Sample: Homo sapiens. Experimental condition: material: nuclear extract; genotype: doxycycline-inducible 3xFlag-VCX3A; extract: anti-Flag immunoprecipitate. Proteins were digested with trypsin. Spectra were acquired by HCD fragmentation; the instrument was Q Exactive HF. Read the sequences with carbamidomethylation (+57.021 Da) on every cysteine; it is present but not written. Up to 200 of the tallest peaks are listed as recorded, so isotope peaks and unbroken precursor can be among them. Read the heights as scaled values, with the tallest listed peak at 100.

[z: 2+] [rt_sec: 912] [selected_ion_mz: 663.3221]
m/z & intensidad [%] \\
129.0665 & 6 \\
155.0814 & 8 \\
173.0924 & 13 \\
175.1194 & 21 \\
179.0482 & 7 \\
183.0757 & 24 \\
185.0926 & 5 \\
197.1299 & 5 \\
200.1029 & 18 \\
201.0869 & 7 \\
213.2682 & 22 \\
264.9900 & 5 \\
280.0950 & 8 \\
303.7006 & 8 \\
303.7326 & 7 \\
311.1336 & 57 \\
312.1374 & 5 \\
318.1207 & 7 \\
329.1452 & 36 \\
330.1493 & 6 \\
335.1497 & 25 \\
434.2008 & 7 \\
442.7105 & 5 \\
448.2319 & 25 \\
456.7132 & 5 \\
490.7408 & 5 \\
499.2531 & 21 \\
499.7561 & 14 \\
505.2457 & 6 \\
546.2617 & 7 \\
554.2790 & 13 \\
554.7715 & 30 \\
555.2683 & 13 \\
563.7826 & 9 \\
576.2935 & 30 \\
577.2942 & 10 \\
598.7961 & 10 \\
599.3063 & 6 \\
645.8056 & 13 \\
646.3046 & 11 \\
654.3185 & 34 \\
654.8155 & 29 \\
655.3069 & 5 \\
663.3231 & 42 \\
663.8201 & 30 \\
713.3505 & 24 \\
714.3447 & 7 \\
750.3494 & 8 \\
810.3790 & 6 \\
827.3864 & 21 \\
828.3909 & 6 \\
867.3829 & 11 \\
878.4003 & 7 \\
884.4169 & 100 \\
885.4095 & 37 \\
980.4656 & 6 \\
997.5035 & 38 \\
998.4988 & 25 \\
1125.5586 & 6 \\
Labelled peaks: y1 +R = 175.1194 | y2 +C = 335.1497 | y3 +I = 448.2319 | y4 +Q = 576.2935 | y5 +H = 713.3505 | y6 +N = 827.3864 | y7 +G = 884.4169 | y7++ = 442.7105 | y8 +L = 997.5035 | y9 +Q = 1125.5586 | y10++ +A = 598.7961 | b2 +EA = 201.0869 | b3 +Q = 329.1452 | b5 +LG = 499.2531 | b7 +NH = 750.3494 | b8 +Q = 878.4003 | y2-NH3 = 318.1207 | y6-NH3 = 810.3790 | y7-NH3 = 867.3829 | y7-NH3++ = 434.2008 | y8-NH3 = 980.4656 | y8-NH3++ = 490.7408 | y9-NH3++ = 554.7715 | b2-H2O = 183.0757 | b3-H2O = 311.1336 | a2 = 173.0924 | prec-H2O++ = 654.3185 | prec++ = 663.3231 | internal AQ = 200.1029 | b3-H2O iso1 = 312.1374 | b3 iso1 = 330.1493 | y9-NH3++ iso1 = 555.2683 | y4 iso1 = 577.2942 | prec-H2O++ iso1 = 654.8155 | prec++ iso1 = 663.8201 | y6 iso1 = 828.3909 | y8 iso1 = 998.4988
Interpretation: EAQLGNHQICR (confident, 99%)
Precursor mass error: -0.7 ppm | Protein's organism: Homo sapiens | Precursor neutral mass: 1324.630 Da